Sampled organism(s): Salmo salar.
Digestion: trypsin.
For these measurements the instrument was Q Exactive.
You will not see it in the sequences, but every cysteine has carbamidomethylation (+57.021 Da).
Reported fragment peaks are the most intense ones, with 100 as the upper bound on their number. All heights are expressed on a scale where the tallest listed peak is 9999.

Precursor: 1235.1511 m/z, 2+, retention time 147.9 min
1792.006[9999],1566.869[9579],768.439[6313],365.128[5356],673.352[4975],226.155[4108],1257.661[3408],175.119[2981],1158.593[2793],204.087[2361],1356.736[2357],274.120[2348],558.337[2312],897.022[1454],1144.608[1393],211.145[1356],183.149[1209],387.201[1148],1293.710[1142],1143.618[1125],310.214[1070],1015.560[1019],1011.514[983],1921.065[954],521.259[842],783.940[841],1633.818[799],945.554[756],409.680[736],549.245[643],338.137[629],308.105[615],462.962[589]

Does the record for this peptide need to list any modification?
No modification to report.

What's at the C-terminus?
Arginine [R].

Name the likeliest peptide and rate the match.
GFCIAEPKPLVVFQDFFVSLR
Confidence: firm, 99%
Other contenders: none close

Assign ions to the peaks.
175.12 (y1 +R), 768.44 (y6), 1011.51 (y8 +QD), 1158.59 (y9 +F), 1257.66 (y10 +V), 1356.74 (y11 +V), 1566.87 (y13 +PL), 783.94 (y13++), 1792.01 (y15 +PK), 1921.07 (y16 +E), 365.13 (b3 +GFC), 549.25 (b5 +IA), 1293.71 (b12-H2O), 183.15 (int. PL-CO), 211.15 (int. PL), 226.16 (int. PK), 274.12 (int. CI), 308.11 (int. FC), 310.21 (int. PLV)

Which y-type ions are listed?
y1, y6, y8, y9, y10, y11, y13, y15 and y16.

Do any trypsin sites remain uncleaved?
Zero.

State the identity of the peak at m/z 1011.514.
Peak m/z 1011.514 -> y8: the last 8 residues (QDFFVSLR), charge 1+.